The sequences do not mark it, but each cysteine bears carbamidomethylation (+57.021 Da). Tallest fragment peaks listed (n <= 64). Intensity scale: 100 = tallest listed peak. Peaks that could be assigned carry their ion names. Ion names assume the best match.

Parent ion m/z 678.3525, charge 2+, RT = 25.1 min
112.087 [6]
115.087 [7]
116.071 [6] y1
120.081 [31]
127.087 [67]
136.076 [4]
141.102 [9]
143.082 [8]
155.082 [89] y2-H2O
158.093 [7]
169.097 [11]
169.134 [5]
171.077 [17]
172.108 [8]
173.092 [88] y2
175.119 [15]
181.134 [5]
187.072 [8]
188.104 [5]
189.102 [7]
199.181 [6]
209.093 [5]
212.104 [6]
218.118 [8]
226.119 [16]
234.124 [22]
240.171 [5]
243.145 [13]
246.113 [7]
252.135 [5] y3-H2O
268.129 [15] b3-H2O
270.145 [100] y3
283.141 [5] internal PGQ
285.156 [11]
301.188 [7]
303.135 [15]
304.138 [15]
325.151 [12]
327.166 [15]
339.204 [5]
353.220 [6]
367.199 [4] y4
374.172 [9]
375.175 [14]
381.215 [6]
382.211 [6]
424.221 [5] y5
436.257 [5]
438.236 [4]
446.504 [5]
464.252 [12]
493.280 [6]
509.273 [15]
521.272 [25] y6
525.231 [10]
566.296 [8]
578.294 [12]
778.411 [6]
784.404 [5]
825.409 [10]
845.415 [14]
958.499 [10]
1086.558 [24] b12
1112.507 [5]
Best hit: DGIPGQPGLPGPPGP
Confidence in the match: 0.85
Close rivals: none
Chemical formula: C61H94N16O19
Calculated mass: 1354.6881 Da
Error: +1.7 ppm
Matched intensity: 40%
Bond coverage: 6 of 14
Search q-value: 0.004
Peptide ends: one end was not made by the enzyme
Residues the ladder does not order: D1-L9

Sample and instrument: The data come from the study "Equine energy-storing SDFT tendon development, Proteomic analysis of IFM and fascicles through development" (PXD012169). The sample derives from Equus caballus. Sample conditions: material: superficial digital flexor tendon fascicles. Digestion enzyme: trypsin. Instrument used: Q Exactive.